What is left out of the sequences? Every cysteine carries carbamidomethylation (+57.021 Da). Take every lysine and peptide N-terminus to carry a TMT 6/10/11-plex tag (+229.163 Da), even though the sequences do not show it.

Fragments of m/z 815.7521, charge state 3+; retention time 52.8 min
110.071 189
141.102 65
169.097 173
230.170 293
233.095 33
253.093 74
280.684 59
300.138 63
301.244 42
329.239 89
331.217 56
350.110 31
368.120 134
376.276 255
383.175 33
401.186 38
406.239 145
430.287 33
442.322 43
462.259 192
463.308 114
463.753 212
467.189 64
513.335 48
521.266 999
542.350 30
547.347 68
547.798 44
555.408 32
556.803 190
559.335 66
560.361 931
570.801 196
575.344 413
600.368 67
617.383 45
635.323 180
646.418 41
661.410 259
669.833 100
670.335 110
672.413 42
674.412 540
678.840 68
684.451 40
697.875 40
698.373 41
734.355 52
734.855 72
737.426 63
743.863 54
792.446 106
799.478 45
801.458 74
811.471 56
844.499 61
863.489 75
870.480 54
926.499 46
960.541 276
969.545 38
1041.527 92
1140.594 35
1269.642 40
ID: TMIVHDDVESEPAMTPSK [0.99]
Mods: only the fixed ones; Chemical formula: C99[13C]8H175N23[15N]2O35S2; Monoisotopic mass: 2444.2333 Da; Bonds covered: 17 of 17; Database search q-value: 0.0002; Measured neutral mass: 2444.234 Da
Fragment ions: b7^2 521.266, y3 560.361, b4 674.412, b3 575.344, intact tag 230.170, y7 960.541, y4 661.410, y1 376.276, b6^2 463.753, b8^2 570.801, b2 462.259, immonium H 110.071, b9^2 635.323, internal PA 169.097, b5^2 406.239, internal HDD 368.120, y2 463.308, b10-H2O^2 13C 670.335, y5 792.446, b10-H2O^2 669.833, b7 1041.527, y6 863.489, internal HD 253.093, b11-H2O^2 13C 734.855, b10^2 678.840, a3 547.347, internal PA-CO 141.102, internal VHDD 467.189, internal PAM 300.138, y3^2 280.684, b5 811.471, b1 331.217, b11-H2O^2 734.355, b6 926.499, a4 646.418, b9 1269.642, internal PAMT 401.186, b8 1140.594, internal MT 233.095, y3-H2O 542.350

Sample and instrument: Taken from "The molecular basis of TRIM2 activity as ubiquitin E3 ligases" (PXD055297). Species listed for the study: Homo sapiens and Mus musculus. For digestion, trypsin was used. Fragmentation mode: HCD.